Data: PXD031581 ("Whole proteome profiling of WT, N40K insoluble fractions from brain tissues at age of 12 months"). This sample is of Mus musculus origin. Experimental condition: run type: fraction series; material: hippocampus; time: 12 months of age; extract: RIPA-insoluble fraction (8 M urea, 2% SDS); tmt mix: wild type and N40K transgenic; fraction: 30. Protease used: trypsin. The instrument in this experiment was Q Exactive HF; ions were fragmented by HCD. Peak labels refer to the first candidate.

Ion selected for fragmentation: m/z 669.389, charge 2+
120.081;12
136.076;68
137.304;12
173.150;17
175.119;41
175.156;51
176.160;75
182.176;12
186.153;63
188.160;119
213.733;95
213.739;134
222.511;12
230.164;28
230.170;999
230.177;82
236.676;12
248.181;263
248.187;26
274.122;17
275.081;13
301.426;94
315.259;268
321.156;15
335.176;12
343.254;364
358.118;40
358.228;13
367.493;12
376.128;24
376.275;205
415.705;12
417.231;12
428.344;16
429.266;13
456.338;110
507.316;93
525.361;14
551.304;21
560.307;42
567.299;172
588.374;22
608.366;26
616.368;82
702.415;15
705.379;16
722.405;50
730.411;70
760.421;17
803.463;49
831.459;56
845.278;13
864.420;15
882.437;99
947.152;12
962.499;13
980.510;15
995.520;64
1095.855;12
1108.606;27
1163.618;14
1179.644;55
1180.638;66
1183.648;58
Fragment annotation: 376.275 y1 +K[TMT6plex], 507.316 y2 +M, 608.366 y3 +T, 722.405 y4 +N, 882.437 y5 +C[Carbamidomethyl], 995.520 y6 +I, 343.254 b1 +[TMT6plex]-L, 456.338 b2 +I, 616.368 b3 +C[Carbamidomethyl], 730.411 b4 +N, 831.459 b5 +T, 962.499 b6 +M, 705.379 y4-NH3, 864.420 y5-H2O, 315.259 a1, 428.344 a2, 588.374 a3, 702.415 a4, 803.463 a5, 358.118 internal-C[Carbamidomethyl]NT-H2O, 376.128 internal-C[Carbamidomethyl]NT, 230.170 tag ion
Putative peptide: [TMT6plex]-LIC[Carbamidomethyl]NTMK[TMT6plex] (confidence 99%)
Formula: C52[13C]8H106N12[15N]2O15S2
Bonds covered: 6 of 6
Species: Mus musculus
Precursor neutral mass: 1336.763 Da
Order not fixed by the main ion series: none